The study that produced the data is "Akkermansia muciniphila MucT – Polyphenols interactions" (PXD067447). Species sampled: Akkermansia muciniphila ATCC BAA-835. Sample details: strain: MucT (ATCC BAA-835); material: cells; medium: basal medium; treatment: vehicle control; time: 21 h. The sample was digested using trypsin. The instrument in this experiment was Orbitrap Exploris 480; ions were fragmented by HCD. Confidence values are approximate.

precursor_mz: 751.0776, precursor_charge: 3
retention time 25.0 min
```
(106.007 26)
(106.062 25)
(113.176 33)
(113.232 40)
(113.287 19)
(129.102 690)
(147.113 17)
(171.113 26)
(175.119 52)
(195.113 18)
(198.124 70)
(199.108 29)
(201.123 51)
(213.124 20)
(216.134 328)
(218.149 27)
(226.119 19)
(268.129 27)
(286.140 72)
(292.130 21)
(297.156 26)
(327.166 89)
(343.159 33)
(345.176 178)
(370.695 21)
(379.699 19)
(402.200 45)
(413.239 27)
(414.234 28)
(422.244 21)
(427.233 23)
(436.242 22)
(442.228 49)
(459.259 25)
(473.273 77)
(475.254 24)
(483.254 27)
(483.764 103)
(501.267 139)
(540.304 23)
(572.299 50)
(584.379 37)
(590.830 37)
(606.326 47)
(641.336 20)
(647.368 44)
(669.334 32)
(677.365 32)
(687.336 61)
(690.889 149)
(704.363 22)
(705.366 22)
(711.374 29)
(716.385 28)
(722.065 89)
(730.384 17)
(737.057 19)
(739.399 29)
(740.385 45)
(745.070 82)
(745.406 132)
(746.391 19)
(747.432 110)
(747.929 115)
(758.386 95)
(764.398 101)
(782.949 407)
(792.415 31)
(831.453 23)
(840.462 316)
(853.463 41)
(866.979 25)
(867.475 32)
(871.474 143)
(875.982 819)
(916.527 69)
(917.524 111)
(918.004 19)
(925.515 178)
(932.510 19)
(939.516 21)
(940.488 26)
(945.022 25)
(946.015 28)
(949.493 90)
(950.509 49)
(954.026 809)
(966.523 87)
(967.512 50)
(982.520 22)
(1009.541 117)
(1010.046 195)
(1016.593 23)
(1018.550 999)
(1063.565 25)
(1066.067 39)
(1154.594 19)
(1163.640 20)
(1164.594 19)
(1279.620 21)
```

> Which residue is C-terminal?
Arginine (R)

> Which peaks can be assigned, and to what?
175.119: y1
966.523: y9
483.764: y9++
540.304: y10++
590.830: y11++
647.368: y12++
690.889: y13++
747.432: y14++
782.949: y15++
840.462: y16++
875.982: y17++
925.515: y18++
954.026: y19++
1018.550: y20++
722.065: y21+++
216.134: b2
345.176: b3
402.200: b4
501.267: b5
572.299: b6
687.336: b7
949.493: y9-NH3
475.254: y9-NH3++
831.453: y16-H2O++
866.979: y17-H2O++
867.475: y17-NH3++
945.022: y19-H2O++
1009.541: y20-H2O++
198.124: b2-H2O
199.108: b2-NH3
327.166: b3-H2O
483.254: b5-H2O
1154.594: b12-H2O
473.273: a5
745.070: prec-H2O+++
745.406: prec-NH3+++
171.113: internal VA
201.123: internal LS
268.129: internal EGV-H2O
286.140: internal EGV
343.159: internal GVAD
414.234: internal KEGV
747.929: y14++ 13C
1010.046: y20-H2O++ 13C

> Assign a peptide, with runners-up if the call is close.
SKEGVADALSLTIPTGSGVHRR
How sure: 99%
Probable second peptide in the scan: EVLAHHAIPAGANLTVKDGETISAGTMVAK [z=4] - y1 147.113, y2 218.149, b4 413.239, y6 606.326, y7 677.365, y8 764.398, b8 871.474, y12 1164.594, y13 1279.620